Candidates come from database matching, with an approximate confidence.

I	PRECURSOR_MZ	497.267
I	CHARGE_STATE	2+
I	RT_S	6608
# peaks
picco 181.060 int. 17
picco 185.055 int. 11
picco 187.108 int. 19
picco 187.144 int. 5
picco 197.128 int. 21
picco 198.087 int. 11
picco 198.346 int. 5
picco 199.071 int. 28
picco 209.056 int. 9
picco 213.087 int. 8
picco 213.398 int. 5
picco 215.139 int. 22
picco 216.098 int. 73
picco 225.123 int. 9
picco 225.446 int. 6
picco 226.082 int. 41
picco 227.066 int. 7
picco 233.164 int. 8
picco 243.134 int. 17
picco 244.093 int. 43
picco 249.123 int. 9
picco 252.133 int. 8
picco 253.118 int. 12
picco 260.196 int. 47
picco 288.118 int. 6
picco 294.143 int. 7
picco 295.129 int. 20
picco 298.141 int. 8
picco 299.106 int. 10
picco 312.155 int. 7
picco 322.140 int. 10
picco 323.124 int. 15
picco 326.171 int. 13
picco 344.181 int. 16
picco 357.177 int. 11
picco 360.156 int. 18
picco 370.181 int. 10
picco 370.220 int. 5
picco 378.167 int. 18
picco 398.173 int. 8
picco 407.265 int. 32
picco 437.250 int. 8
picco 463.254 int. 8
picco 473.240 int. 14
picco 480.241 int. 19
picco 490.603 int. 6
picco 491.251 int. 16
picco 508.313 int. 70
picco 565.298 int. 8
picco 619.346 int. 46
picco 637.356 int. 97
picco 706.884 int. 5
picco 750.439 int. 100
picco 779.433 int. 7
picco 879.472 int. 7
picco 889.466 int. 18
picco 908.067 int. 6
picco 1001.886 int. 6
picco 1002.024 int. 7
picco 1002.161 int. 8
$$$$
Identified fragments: 260.196 (y2 +LK); 407.265 (y3 +F); 508.313 (y4 +T); 637.356 (y5 +E); 750.439 (y6 +L); 244.093 (b2 +NE); 357.177 (b3 +L); 619.346 (y5-H2O); 226.082 (b2-H2O); 227.066 (b2-NH3); 216.098 (a2); 215.139 (int(EL-CO)); 225.123 (int(EL-H2O)); 243.134 (int(EL)); 249.123 (int(TF)); 326.171 (int(LET-H2O)); 344.181 (int(LET)); 360.156 (int(ETF-H2O)); 378.167 (int(ETF)); 491.251 (int(LETF))
Interpretation: NELETFLK, probability 0.99
Elemental formula: C45H72N10O15; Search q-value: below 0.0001; From protein: Threonine--tRNA ligase (thrS, Q8KAN0); Residues: 286-293; Neutral mass: 992.519 Da

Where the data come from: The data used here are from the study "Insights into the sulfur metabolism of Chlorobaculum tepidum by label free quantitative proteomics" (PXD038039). The sample analysed here came from Chlorobaculum tepidum TLS. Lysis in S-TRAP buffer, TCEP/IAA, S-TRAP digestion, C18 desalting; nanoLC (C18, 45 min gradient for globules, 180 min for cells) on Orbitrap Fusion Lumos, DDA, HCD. Proteins were digested with trypsin. Fragmentation used: HCD.